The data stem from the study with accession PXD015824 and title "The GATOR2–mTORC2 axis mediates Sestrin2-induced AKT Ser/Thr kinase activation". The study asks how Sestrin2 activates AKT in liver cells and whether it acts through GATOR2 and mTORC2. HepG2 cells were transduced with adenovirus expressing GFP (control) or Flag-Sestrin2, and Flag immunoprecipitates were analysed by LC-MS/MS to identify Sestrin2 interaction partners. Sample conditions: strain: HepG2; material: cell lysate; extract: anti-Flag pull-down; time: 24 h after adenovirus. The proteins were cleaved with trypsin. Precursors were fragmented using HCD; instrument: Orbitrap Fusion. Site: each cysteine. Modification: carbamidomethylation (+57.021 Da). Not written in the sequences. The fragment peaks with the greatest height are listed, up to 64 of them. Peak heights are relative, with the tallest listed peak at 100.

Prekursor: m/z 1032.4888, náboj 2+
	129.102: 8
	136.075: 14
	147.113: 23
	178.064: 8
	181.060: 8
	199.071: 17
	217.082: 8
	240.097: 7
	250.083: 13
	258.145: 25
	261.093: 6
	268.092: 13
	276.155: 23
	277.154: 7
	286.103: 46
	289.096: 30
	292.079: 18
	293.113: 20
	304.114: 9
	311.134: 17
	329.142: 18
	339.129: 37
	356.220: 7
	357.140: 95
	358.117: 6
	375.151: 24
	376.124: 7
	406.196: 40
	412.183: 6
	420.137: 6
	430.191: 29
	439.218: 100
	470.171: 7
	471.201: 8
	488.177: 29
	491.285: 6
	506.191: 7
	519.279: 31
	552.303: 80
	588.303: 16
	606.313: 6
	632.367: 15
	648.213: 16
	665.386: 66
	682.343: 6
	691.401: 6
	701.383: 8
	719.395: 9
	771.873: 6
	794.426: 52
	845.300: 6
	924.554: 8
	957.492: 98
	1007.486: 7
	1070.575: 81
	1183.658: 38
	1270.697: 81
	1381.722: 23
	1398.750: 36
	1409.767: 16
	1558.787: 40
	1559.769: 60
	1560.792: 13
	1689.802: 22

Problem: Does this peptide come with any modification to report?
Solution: The answer is no.

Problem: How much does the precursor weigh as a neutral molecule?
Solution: Result 2062.963 Da; calc: (m/z − 1.00728) × 2.

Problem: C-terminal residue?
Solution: Lysine (K).

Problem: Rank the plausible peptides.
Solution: ESSAMCQSLLYELLYEK (very strong)

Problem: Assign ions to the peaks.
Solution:
129.102 y1-H2O
136.075 imm Y
147.113 y1
199.071 b2-H2O
217.082 b2
258.145 y2-H2O
276.155 y2
277.154 LY internal
286.103 b3-H2O
289.096 CQ internal
292.079 MC internal
293.113 YE internal
304.114 b3
356.220 ELL internal
357.140 b4-H2O
375.151 b4
406.196 LYE internal
420.137 MCQ internal
439.218 y3
488.177 b5-H2O
506.191 b5
519.279 LLYE internal
552.303 y4
648.213 b6-H2O
665.386 y5
794.426 y6
957.492 y7
1070.575 y8
1183.658 y9
1270.697 y10
1381.722 y11-NH3
1398.750 y11
1558.787 y12

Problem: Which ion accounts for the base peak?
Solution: m/z 439.218 = y3; the last 3 residues (YEK), charge 1+.

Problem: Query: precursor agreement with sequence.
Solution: The m/z should be 1032.4868 in theory, so the error is +1.9 ppm.

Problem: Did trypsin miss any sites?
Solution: No missed cleavages.

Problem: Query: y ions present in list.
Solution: y1, y2, y3, y4, y5, y6, y7, y8, y9, y10, y11 and y12.